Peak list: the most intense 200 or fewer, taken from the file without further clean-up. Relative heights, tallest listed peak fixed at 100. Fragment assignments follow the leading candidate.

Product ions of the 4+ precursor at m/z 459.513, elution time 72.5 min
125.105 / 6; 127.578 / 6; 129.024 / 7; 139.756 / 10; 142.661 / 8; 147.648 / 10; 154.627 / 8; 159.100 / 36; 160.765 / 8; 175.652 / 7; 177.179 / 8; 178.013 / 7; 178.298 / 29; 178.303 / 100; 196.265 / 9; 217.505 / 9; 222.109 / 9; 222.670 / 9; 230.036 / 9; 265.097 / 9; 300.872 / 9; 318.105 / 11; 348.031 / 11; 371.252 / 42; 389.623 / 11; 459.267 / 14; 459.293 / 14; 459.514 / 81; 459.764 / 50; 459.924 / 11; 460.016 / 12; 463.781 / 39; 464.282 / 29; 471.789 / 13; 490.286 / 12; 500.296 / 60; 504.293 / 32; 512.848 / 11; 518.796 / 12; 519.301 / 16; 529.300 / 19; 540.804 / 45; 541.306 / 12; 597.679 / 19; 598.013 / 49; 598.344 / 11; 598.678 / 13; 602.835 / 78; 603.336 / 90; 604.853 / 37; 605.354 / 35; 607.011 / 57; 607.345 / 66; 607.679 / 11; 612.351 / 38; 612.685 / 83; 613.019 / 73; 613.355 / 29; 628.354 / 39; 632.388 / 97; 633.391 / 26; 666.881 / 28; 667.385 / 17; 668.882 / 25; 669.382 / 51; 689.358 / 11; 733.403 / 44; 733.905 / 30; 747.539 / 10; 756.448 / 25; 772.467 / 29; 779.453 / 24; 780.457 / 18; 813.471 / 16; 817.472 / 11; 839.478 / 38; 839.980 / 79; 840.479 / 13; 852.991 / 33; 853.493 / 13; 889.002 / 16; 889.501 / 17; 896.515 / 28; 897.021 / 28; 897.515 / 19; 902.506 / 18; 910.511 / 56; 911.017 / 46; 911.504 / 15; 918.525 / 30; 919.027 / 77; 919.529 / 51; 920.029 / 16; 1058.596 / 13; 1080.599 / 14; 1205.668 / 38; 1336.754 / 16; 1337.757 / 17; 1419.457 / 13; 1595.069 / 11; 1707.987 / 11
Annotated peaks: c5 (632.388) | precursor^3+ iso1 (612.685) | precursor^4+ (459.514) | precursor^3+ iso2 (613.019) | z4 (500.296) | precursor^4+ iso1 (459.764) | c9^2+ (540.804) | c12^2+ (733.403) | z3 (371.252) | z5 (628.354) | z8^2+ (463.781) | z10+H (1205.668) | precursor^3+ (612.351) | c14^2+ (839.478) | z1 (159.100) | z14^2+ (852.991) | c4 (504.293) | c12^2+ iso1 (733.905) | z8^2+ iso1 (464.282) | y6 (772.467) | precursor^3+ iso3 (613.355) | z11^2+ (666.881) | c5 iso1 (633.391) | c11^2+ (668.882) | z6 (756.448) | c6 (779.453) | z9^2+ (529.300) | c6 iso1 (780.457) | z11^2+ iso1 (667.385) | c11 iso1 (1337.757) | z7 (813.471) | c11 (1336.754) | c9 (1080.599) | z9+H (1058.596) | z14^2+ iso1 (853.493) | precursor^4+ iso2 (460.016) | c9^2+ iso1 (541.306)
Proposed sequence: NKPFKFMLGKQEVIR
Conf.: 99%
Could also be: none close
Monoisotopic mass: 1834.0287 Da; Matched intensity: 46%; Measured neutral mass: 1834.023 Da; Order not fixed by the main ion series: K2-F4, V13-I14

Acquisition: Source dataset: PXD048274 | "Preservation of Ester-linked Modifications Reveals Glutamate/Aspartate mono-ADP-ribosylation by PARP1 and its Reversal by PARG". The sample material stems from Homo sapiens. Recorded for this sample: strain: U2OS; material: cells; genotype: HPF1 knockout; treatment: hydrogen peroxide; dose: 2 mM; time: 10 min; extract: whole cell lysate, mono-ADP-ribose peptide enrichment. enzyme=trypsin. Which instrument and fragmentation? Orbitrap Fusion Lumos and ETD.